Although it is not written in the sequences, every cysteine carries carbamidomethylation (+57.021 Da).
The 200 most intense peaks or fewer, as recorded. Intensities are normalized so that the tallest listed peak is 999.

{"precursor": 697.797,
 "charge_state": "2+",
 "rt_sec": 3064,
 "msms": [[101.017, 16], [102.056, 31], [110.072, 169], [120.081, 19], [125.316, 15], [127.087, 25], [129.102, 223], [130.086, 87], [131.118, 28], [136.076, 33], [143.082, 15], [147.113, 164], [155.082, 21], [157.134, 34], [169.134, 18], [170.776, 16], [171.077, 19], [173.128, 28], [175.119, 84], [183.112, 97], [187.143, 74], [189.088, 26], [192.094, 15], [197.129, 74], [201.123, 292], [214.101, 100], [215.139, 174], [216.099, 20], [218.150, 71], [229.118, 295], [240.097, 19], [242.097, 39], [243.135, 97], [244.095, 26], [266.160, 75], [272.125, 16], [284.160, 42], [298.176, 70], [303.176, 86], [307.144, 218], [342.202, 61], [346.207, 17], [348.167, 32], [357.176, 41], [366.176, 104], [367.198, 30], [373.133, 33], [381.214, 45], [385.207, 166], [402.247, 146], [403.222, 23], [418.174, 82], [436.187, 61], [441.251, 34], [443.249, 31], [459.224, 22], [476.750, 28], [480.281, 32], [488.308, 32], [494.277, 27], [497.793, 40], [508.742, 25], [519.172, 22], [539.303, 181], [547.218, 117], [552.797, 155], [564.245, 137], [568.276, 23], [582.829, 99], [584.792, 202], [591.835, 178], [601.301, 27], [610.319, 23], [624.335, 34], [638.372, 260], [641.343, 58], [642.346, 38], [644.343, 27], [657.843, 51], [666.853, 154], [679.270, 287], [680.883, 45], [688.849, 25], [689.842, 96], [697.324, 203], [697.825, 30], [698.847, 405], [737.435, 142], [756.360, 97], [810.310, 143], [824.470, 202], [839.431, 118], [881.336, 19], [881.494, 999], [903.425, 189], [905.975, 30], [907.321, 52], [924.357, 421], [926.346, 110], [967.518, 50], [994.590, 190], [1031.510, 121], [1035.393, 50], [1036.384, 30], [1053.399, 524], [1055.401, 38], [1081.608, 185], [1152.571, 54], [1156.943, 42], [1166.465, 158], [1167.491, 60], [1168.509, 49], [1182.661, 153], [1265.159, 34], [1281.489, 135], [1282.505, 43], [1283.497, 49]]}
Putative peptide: IDIENMDQECK, 99%
PTMs: only the fixed ones
Monoisotopic mass: 1393.5854 Da
Share of listed intensity explained: 29%
Bond coverage: 9 of 10
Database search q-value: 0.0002
Stretches of unproven order: I1-D2
Identified fragments: 102.06 [imm. E]; 129.10 [y1-H2O]; 130.09 [y1-NH3]; 147.11 [y1]; 201.12 [a2]; 229.12 [b2]; 307.14 [y2]; 342.20 [b3]; 357.18 [int. IEN]; 373.13 [int. DQE]; 418.17 [y3-H2O]; 436.19 [y3]; 547.22 [y4-NH3]; 564.25 [y4]; 679.27 [y5]; 810.31 [y6]; 907.32 [y7-NH3]; 924.36 [y7]; 1035.39 [y8-H2O]; 1036.38 [y8-NH3]; 1053.40 [y8]

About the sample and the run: Species sampled: Drosophila melanogaster. The sample: strain: w1118; material: sperm from seminal vesicles; time: 7 days old; medium: cornmeal medium. Cleavage enzyme: trypsin. Measurements were performed with Q Exactive as the instrument.